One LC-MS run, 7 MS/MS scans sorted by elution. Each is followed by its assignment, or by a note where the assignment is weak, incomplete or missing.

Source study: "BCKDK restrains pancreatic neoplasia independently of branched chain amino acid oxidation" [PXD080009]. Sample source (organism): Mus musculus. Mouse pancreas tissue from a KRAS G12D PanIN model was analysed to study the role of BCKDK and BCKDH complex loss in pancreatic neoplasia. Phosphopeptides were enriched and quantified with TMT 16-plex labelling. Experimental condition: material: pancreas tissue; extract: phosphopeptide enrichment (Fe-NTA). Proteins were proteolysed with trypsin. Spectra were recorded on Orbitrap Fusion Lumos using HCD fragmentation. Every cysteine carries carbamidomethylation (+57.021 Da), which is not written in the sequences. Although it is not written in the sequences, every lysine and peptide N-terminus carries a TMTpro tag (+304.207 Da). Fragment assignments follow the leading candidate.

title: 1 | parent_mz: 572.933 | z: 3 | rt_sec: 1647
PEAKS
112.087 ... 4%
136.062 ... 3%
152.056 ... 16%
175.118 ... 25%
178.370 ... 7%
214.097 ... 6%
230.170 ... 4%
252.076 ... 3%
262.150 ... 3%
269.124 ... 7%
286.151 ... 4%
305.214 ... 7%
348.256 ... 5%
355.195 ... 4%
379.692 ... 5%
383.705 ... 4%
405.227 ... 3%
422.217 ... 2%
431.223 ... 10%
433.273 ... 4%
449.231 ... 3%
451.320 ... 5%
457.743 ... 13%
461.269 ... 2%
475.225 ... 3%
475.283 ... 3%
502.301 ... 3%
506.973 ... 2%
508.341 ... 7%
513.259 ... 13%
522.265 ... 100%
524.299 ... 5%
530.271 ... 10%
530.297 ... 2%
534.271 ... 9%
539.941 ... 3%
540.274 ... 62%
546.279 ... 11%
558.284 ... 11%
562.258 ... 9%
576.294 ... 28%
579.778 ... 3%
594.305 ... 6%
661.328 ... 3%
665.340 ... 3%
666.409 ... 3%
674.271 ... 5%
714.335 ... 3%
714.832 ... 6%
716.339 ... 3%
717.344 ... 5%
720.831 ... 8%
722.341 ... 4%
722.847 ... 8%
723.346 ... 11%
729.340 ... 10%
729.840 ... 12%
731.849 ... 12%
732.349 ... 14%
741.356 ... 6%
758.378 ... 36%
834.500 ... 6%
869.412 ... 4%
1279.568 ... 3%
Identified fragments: 112.087 (immonium R-NH3); 175.118 (y_1); 286.151 (internal ER); 305.214 (cleaved tag); 379.692 (y_7++); 431.223 (b_5-H3PO4++); 449.231 (y_8-NH3++); 457.743 (y_8++); 461.269 (b_2-H3PO4); 475.225 (y_4); 513.259 (y_9-H2O++); 522.265 (y_9++); 540.274 (precursor-H3PO4+++); 562.258 (y_5); 576.294 (b_3-H3PO4); 579.778 (y_10++); 661.328 (y_6); 665.340 (b_10-H3PO4++); 674.271 (b_3); 722.847 (b_11-H3PO4++); 723.346 (b_11-H3PO4++ isotope); 741.356 (y_7-NH3); 758.378 (y_7)
First choice: S(ph)SDERPVSGQDR
Confidence: weak
Could also be: SS(ph)DERPVSGQDR, very weak

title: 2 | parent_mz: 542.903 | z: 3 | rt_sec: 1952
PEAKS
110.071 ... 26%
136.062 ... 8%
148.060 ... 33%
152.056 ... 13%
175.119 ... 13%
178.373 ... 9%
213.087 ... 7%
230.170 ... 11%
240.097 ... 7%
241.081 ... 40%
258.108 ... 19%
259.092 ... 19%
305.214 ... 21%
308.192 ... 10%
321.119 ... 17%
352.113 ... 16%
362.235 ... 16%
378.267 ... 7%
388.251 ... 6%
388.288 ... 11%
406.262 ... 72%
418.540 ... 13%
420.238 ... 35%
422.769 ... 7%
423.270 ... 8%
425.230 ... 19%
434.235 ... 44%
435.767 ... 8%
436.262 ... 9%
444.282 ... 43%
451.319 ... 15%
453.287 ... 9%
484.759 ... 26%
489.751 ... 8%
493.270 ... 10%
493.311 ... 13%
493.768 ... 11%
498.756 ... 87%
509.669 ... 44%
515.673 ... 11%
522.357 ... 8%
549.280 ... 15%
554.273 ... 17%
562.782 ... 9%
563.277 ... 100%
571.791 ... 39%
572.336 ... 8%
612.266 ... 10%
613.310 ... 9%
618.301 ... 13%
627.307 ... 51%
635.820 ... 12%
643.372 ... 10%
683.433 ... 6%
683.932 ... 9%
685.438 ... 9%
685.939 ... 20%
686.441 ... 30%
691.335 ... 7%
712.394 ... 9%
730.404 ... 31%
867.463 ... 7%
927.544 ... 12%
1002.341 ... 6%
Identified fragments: 110.071 (immonium H); 148.060 (y_1); 258.108 (y_2-H2O); 259.092 (y_2-NH3); 305.214 (cleaved tag); 378.267 (a_1); 406.262 (b_1); 434.235 (b_6-H3PO4++); 498.756 (b_7-H3PO4++); 563.277 (b_8-H3PO4++); 572.336 (b_3-H2O); 612.266 (b_8++); 627.307 (b_9-H3PO4++); 643.372 (b_4-H2O); 691.335 (b_10-H3PO4++); 730.404 (b_5-H3PO4); 867.463 (b_6-H3PO4)
First choice: TPSAS(ph)HEEQQE
Confidence: weak
Could also be: TPS(ph)ASHEEQQE, weak

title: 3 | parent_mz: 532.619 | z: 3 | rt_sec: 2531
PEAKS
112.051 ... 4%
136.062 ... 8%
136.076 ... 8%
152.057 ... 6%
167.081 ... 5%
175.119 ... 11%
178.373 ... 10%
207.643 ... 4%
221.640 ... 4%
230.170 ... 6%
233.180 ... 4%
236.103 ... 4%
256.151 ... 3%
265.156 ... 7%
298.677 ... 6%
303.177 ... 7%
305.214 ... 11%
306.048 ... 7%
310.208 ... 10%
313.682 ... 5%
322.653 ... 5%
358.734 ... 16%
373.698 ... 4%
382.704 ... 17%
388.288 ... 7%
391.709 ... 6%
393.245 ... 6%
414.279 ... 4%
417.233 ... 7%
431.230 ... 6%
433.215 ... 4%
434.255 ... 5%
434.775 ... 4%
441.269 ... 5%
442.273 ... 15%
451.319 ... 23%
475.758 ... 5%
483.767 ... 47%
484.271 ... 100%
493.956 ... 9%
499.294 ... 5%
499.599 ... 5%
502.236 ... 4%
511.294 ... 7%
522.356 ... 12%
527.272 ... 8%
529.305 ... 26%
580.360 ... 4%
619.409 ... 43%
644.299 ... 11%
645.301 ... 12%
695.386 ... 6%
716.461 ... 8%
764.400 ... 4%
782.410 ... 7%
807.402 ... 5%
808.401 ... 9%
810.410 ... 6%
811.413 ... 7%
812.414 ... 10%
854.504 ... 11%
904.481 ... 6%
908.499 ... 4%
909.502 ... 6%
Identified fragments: 221.640 (b_1++); 256.151 (b_2-H2O++); 265.156 (b_2++); 305.214 (cleaved tag); 310.208 (y_3++); 313.682 (b_3++); 358.734 (y_4++); 391.709 (b_5-H3PO4++); 393.245 (y_5-H3PO4++); 414.279 (a_1); 442.273 (b_1); 451.319 (y_1); 511.294 (b_2-H2O); 522.356 (y_2); 529.305 (b_2); 619.409 (y_3); 716.461 (y_4); 782.410 (b_5-H3PO4)
First choice: HSPSS(ph)PPAK
Confidence: strong
Could also be: HSPS(ph)SPPAK, very weak
PTMs: phosphorylation on S5

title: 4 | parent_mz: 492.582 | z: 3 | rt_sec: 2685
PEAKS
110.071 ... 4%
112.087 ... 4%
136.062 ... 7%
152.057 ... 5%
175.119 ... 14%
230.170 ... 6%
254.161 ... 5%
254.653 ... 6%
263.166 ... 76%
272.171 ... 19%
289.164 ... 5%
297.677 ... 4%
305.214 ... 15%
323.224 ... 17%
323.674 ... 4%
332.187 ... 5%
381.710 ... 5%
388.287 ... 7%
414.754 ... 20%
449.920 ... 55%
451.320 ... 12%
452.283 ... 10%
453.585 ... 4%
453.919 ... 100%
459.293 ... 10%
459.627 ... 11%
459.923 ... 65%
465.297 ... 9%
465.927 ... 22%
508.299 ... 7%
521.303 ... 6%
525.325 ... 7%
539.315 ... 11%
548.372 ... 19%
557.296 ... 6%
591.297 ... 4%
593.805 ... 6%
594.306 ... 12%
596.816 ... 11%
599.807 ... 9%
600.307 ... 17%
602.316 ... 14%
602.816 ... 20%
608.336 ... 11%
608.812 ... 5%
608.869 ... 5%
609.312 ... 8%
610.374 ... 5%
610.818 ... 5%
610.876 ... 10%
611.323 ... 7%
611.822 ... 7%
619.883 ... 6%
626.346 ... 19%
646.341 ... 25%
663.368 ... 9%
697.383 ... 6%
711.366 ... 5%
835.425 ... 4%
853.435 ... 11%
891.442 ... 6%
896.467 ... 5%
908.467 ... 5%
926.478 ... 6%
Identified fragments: 112.087 (immonium R-NH3); 175.119 (y_1); 254.161 (y_2-H2O); 254.653 (y_4-NH3++); 263.166 (y_4++); 272.171 (y_2); 297.677 (y_5-H3PO4++); 305.214 (cleaved tag); 452.283 (b_1); 459.923 (precursor-H3PO4+++); 508.299 (y_4-NH3); 521.303 (b_2-H2O); 525.325 (y_4); 539.315 (b_2); 608.336 (b_3-H2O); 626.346 (b_3); 697.383 (b_4); 853.435 (b_6-H3PO4); 926.478 (y_9-H3PO4)
First choice: FSSASS(ph)PRPR
Confidence: very strong
Could also be: -
PTMs: phosphorylation on S6

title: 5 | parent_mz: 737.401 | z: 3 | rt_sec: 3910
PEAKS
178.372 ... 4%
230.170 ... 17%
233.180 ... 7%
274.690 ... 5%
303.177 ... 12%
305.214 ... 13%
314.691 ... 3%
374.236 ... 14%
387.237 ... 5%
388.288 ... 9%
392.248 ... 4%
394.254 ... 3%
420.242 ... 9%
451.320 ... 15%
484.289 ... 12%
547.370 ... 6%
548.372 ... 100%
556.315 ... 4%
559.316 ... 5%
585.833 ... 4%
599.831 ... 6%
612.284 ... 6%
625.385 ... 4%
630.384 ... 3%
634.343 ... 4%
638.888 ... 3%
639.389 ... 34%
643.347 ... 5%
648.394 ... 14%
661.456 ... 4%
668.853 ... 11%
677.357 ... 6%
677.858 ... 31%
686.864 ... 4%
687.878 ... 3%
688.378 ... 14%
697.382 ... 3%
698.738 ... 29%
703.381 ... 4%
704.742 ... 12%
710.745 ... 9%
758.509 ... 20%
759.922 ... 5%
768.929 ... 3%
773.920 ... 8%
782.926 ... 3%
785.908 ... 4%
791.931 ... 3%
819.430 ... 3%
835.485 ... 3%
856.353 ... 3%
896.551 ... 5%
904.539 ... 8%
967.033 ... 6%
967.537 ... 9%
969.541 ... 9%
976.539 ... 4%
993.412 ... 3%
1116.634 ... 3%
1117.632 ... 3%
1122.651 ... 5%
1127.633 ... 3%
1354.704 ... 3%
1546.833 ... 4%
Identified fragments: 274.690 (y_2++); 305.214 (cleaved tag); 392.248 (a_1); 420.242 (b_1); 451.320 (y_1); 484.289 (b_3++); 548.372 (y_2); 556.315 (b_5++); 599.831 (b_6++); 634.343 (b_7-H2O++); 643.347 (b_7++); 661.456 (y_3); 677.858 (b_8-H3PO4++); 704.742 (precursor-H3PO4+++); 758.509 (y_4); 782.926 (b_10-H3PO4++); 1354.704 (b_8-H3PO4)
First choice: DKDSGSSS(ph)PLPK
Confidence: strong
Could also be: DKDSGSS(ph)SPLPK, very weak
PTMs: phosphorylation on S8

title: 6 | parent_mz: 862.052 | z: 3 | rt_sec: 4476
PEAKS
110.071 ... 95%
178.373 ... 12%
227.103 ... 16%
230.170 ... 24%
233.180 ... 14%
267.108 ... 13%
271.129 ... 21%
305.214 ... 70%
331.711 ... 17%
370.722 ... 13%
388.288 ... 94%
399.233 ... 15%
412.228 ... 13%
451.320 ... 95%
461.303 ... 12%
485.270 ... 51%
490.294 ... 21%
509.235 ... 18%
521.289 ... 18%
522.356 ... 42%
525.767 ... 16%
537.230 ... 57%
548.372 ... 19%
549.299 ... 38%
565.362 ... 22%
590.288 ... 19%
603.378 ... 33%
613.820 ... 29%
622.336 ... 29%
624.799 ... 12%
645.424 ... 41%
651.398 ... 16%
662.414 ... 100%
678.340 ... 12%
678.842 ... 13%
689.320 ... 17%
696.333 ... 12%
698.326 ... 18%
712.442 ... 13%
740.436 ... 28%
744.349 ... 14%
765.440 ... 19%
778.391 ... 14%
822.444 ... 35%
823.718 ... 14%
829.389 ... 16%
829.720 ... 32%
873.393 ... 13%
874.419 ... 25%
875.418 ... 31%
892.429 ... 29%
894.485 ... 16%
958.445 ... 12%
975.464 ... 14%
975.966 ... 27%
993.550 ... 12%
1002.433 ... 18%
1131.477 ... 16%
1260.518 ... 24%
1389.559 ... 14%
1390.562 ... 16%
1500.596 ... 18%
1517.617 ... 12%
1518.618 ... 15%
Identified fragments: 110.071 (immonium H); 305.214 (cleaved tag); 370.722 (b_4++); 399.233 (b_5++); 451.320 (y_1); 490.294 (b_2); 522.356 (y_2); 603.378 (b_3); 651.398 (y_3); 712.442 (a_4); 740.436 (b_4); 765.440 (y_4); 829.389 (precursor-H3PO4+++); 829.720 (precursor-H3PO4+++ isotope); 894.485 (y_5); 993.550 (y_6)
First choice: GQLHGS(ph)S(ph)DESEVENEAK
Confidence: weak
Could also be: GQLHGSS(ph)DES(ph)EVENEAK, very weak; GQLHGS(ph)SDES(ph)EVENEAK, very weak

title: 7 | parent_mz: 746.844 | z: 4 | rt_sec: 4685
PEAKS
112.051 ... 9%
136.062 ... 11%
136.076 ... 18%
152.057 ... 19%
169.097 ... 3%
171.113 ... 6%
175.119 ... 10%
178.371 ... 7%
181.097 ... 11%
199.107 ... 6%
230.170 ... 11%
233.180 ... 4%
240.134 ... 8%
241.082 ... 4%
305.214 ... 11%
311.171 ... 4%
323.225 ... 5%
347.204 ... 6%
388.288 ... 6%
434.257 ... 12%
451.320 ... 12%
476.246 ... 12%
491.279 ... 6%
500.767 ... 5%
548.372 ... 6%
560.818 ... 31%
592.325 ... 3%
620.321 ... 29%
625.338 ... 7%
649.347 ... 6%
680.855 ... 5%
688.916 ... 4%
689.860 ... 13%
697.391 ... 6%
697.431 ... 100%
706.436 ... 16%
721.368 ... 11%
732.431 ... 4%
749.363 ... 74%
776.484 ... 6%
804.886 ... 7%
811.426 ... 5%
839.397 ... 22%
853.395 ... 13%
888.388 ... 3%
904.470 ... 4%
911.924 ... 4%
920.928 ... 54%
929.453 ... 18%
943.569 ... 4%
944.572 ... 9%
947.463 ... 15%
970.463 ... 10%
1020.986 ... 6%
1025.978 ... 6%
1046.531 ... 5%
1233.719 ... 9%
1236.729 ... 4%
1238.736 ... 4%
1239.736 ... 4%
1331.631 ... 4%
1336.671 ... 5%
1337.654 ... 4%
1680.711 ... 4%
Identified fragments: 136.076 (immonium Y); 171.113 (internal PT-CO); 175.119 (y_1); 181.097 (internal PT-H2O); 199.107 (internal PT); 305.214 (cleaved tag); 347.204 (y_3); 434.257 (b_1); 476.246 (y_4); 491.279 (b_2); 560.818 (y_7++); 592.325 (a_3); 620.321 (b_3); 625.338 (y_8++); 680.855 (y_9-H2O++); 689.860 (y_9++); 721.368 (a_4); 749.363 (b_4); 804.886 (y_11++); 839.397 (y_12-H3PO4++); 888.388 (y_12++); 920.928 (y_13-H3PO4++); 929.453 (b_6-H2O); 947.463 (b_6); 970.463 (y_14-H3PO4++); 1020.986 (y_15-H3PO4++); 1046.531 (b_7)
First choice: EGEEPTVYS(ph)DDEEPKDETAR
Confidence: very strong
Could also be: -
PTMs: phosphorylation on S9